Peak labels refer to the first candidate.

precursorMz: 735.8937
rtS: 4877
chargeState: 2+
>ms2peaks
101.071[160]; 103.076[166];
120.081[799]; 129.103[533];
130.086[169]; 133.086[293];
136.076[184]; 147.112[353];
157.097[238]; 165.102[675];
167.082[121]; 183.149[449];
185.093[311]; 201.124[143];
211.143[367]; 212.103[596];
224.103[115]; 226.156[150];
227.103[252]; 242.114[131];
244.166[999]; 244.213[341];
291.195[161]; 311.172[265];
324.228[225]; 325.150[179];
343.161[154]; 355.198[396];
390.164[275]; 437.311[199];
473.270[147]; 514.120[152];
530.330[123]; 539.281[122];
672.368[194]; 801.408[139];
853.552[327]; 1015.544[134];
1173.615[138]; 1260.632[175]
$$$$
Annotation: [(147.112, "y1"), (244.166, "y2"), (672.368, "y5"), (801.408, "y6"), (1015.544, "y8"), (1173.615, "y10"), (1260.632, "y11"), (211.143, "b2"), (355.198, "b4"), (129.103, "y1-H2O"), (130.086, "y1-NH3"), (226.156, "y2-H2O"), (539.281, "b6-H2O"), (183.149, "a2"), (224.103, "internal PSG-H2O"), (242.114, "internal PSG"), (343.161, "internal PSGT")]
Candidate: LPSGTTIEWLEPK
Posterior probability: 99%
Chemical formula: C68H107N15O21
Theoretical neutral mass: 1469.7766 Da
Error: -2.5 ppm
Bonds covered: 8 of 12
Source protein: Oxysterol-binding protein-related protein 11 (OSBPL11, Q9BXB4)
Location: 287-299
Measured neutral mass: 1469.773 Da
Order not shown by the fragments: L1-P2, T6-I7, W9-E11

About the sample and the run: The biological source of the sample is Homo sapiens. Experimental condition: material: primary macrophages; treatment: uninfected; time: 6 h; extract: phosphopeptide enrichment (iron affinity); method: Q Exactive positive DDA top10 HCD, 110 min gradient. For these spectra the fragmentation method was HCD.